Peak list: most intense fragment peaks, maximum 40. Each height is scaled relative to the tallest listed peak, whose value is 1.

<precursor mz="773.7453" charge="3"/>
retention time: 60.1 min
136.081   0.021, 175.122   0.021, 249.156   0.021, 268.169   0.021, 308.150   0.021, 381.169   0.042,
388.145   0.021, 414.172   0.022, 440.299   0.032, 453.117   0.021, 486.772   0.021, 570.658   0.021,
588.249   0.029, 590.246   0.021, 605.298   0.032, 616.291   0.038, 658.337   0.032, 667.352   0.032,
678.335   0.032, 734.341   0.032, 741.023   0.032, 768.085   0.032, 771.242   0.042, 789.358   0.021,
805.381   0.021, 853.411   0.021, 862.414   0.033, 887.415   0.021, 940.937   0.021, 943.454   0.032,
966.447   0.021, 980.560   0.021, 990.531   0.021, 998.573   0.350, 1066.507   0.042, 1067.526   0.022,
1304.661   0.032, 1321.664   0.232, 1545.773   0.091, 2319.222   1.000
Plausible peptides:
1. IGIRGVTVSDVRGFGAQGGSTER [probable, 90%]
Mods: none; Error: +2.1 ppm; Backbone bonds with an ion: 8 of 22; Observed mass: 2318.214 Da
Peak identities:
| m/z | ion |
|---|---|
| 175.122 | y1+ |
| 249.156 | b5++ |
| 440.299 | b4+ |
| 734.341 | y7+ |
| 768.085 | parent-NH3+++ |
| 805.381 | y8+ |
| 853.411 | y17-H2O++ |
| 862.414 | y9+ |
| 980.560 | b10-H2O+ |
| 998.573 | b10+ |
| 1066.507 | y11+ |
| 1067.526 | y11+ iso1 |
| 1304.661 | y13-NH3+ |
| 1321.664 | y13+ |
| 2319.222 | parent+ |

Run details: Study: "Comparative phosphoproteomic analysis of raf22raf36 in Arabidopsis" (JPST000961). Sample origin: Arabidopsis thaliana. Digestion: trypsin. Acquired on TripleTOF 5600.